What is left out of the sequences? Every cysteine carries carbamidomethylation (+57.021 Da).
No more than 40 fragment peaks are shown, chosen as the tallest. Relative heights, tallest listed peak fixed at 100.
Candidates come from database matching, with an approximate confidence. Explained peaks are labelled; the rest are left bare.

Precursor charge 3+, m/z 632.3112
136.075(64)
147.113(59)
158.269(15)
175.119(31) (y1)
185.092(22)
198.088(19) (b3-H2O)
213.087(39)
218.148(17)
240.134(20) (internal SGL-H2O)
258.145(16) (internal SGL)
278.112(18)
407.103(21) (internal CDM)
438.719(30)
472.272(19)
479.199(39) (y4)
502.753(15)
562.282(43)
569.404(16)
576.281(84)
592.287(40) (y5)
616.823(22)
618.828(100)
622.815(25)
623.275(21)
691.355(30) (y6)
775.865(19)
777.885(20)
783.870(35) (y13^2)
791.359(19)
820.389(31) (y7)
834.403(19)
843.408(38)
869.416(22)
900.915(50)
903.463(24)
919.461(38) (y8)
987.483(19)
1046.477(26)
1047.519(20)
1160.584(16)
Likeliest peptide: ASGLCDMIKVEVIGCSR
Confidence: 90%
Close rivals: -
Calculated mass: 1893.9111 Da
Precursor mass error: +0.4 ppm
Cleavages seen: 7 of 16
Organism: Bacillus atrophaeus
Observed mass: 1893.912 Da
Order not shown by the fragments: A1-L4, C5-K9, G14-S16

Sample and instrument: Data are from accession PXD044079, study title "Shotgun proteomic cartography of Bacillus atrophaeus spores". Organism of origin: Bacillus atrophaeus ATCC 9372. Sample conditions: strain: ATCC 9372; material: spores; extract: SDS-PAGE single band, trypsin digest. Digestion enzyme: trypsin. Acquisition was done on Q Exactive HF.